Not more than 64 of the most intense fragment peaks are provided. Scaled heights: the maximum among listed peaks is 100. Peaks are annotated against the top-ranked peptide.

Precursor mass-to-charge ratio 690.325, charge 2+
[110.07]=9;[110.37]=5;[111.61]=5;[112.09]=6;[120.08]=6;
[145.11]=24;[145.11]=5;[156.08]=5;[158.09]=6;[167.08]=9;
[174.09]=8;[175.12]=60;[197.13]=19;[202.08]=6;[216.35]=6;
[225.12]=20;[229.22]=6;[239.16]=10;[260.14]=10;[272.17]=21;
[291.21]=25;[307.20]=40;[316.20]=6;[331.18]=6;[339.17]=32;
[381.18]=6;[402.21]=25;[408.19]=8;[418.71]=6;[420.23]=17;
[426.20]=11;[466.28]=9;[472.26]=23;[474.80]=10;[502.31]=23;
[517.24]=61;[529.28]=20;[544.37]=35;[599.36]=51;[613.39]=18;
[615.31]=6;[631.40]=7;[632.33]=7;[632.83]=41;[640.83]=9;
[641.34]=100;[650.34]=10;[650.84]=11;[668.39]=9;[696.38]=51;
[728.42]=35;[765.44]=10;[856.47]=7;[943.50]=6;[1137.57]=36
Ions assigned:
145.11 → cleaved tag
260.14 → b1
291.21 → y1
331.18 → b2
402.21 → b3
502.31 → y3
517.24 → b4
599.36 → y4
641.34 → p-H3PO4++
668.39 → y5-H3PO4
765.44 → y6-H3PO4
Peptide: (+144.10)-DAADPS(+79.97)PPNK(+144.10) - 0.99
PTMs: an iTRAQ 4-plex tag on the N-terminus, phosphorylation on S6 and an iTRAQ 4-plex tag on K10
Theoretical neutral mass: 1378.6373 Da
Explained intensity: 34%
Cleavages seen: 7 of 9
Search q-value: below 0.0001
Precursor neutral mass: 1378.635 Da
Stretches of unproven order: P5-S6, P8-N9

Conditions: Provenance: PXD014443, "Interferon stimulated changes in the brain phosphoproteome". Sampled organism(s): Mus musculus. Recorded for this sample: material: primary astrocytes; extract: singly phosphorylated peptides; fraction: 2. Digestion: trypsin. Note that the instrument was Q Exactive.